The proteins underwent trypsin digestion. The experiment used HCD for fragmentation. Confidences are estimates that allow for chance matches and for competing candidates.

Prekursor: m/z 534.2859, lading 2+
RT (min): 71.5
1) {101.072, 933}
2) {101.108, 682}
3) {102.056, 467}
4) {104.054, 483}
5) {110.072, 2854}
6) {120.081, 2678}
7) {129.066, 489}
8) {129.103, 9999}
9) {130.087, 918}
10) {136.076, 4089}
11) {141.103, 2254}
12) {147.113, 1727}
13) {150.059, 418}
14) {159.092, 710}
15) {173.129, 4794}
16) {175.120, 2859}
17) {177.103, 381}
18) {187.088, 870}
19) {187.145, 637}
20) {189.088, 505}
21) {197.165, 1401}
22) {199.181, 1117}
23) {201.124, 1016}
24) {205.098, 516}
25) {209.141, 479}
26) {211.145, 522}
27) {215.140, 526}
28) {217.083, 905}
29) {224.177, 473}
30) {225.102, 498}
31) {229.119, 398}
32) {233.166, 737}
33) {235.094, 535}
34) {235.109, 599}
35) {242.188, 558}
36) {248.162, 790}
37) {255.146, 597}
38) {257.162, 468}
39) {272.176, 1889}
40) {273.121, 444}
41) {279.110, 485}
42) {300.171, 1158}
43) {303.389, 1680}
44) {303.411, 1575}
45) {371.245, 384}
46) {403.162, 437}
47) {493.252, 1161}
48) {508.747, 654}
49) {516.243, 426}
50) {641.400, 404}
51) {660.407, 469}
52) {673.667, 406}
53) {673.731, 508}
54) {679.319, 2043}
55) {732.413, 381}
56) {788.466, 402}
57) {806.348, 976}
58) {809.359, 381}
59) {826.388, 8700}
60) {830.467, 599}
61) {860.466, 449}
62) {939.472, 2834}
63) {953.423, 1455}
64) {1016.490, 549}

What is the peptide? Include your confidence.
{"KIFGEGNFR": 0.99}

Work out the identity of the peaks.
101.108: a1, 102.056: Imm-E, 120.081: Imm-F, 175.120: y1, 224.177: b2-H2O, 242.188: b2, 371.245: b3-H2O, 493.252: y4, 679.319: y6, 809.359: y7-NH3, 826.388: y7, 939.472: y8

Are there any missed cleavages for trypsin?
Uncut after K1; total 1.